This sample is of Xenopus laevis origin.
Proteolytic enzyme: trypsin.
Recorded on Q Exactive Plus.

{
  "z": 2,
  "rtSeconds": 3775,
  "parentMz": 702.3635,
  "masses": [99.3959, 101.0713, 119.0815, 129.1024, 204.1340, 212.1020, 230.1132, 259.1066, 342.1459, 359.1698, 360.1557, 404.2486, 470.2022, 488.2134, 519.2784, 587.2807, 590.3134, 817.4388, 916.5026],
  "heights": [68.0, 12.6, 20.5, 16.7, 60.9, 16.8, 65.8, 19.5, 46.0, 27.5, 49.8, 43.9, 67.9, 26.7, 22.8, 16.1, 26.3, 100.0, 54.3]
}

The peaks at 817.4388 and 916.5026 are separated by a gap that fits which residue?
That is a gap of 99.0638, so it matches valine (V) (residue mass 99.0684).

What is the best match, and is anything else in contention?
[-17.0265]-QFTQVNLADSLGK
Confidence: high
Alternatives: none

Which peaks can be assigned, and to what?
- y8, 817.4388
- b4-H2O, 470.2022
- int. TQ, 230.1132
- y2, 204.1340
- y9, 916.5026
- b3, 360.1557
- b3-H2O, 342.1459
- y4, 404.2486
- b4, 488.2134
- y6, 590.3134
- y5, 519.2784
- b2, 259.1066
- int. TQ-H2O, 212.1020
- y1-H2O, 129.1024
- b5, 587.2807
- Imm-Q, 101.0713

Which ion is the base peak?
Peak m/z 817.4388 -> y8: the last 8 residues (NLADSLGK), charge 1+.

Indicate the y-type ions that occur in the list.
y2, y4, y5, y6, y8 and y9.

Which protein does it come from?
Cystathionine beta-synthase (cbs.L, Q7ZXW6), residues 482 to 494 (shared; other genes: 3).